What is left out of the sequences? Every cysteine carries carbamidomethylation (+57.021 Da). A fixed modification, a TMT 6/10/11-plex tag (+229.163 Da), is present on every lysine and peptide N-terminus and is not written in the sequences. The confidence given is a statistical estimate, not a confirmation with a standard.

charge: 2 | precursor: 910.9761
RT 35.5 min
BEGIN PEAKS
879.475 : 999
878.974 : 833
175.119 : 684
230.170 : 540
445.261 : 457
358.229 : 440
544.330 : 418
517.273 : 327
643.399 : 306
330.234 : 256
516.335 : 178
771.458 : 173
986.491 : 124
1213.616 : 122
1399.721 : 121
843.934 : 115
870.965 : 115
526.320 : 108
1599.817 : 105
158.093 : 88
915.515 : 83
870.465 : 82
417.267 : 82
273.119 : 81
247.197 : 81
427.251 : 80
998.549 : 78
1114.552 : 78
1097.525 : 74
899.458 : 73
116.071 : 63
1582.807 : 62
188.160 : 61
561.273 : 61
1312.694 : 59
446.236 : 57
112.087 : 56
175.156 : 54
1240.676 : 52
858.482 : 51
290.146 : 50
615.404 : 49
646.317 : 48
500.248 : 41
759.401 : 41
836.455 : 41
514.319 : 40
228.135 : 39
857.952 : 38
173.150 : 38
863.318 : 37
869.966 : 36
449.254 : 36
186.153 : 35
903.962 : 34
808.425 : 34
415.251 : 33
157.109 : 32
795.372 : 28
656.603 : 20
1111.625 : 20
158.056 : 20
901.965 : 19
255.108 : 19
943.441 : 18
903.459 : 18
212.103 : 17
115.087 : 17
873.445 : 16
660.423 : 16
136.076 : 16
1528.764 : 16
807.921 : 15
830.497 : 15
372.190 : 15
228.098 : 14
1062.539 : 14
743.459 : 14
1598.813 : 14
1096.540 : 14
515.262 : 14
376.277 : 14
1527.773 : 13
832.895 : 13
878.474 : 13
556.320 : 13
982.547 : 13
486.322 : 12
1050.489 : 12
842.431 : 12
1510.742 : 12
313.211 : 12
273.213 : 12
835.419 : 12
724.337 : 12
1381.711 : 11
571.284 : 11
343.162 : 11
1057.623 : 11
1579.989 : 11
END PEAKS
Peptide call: QSVVQSGM(ox)LEAGVDR, firm
Mods: oxidation on M8
Mass error: +4.1 ppm
Matched intensity: 81%
Bonds covered: 13 of 14
Protein match: Biorientation of chromosomes in cell division protein 1 (Bod1, Q5SQY2)
Location: 105-119
Annotation:
mz,ion
879.475,precursor-CH4SO²⁺+i
878.974,precursor-CH4SO²⁺
175.119,y1
230.170,intact tag
445.261,b2
358.229,b1
544.330,b3
517.273,y5
643.399,b4
330.234,a1
516.335,a3
771.458,b5
986.491,y10-CH4SO
1213.616,y12-CH4SO
1399.721,y14-CH4SO
526.320,b3-H2O
158.093,y1-NH3
915.515,b7
417.267,a2
273.119,y2-NH3
427.251,b2-H2O
998.549,b8-CH4SO
1114.552,y11-CH4SO
899.458,y9-CH4SO
1312.694,y13-CH4SO
446.236,y4
112.087,immonium R-NH3
1240.676,b10-CH4SO
858.482,b6
290.146,y2
615.404,a4
646.317,y6
500.248,y5-NH3
759.401,y7
228.135,internal VQ
157.109,y1-H2O
1111.625,b9-CH4SO
901.965,precursor-H2O²⁺
830.497,a6
372.190,y3-NH3
1062.539,b8
743.459,a5
1050.489,y10
343.162,internal AGVD

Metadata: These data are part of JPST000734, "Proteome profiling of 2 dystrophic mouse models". The sample material stems from Mus musculus. Recorded for this sample: strain: C57BL/6 background; material: tibialis anterior muscle; health: mixed: healthy and Duchenne muscular dystrophy models; time: 16 weeks of age; multiplexed genotypes: wild type, mdx, mdx52 (3 mice each); fraction: IEF fraction 43. Proteolysis was carried out with trypsin. Instrument: Q Exactive, HCD.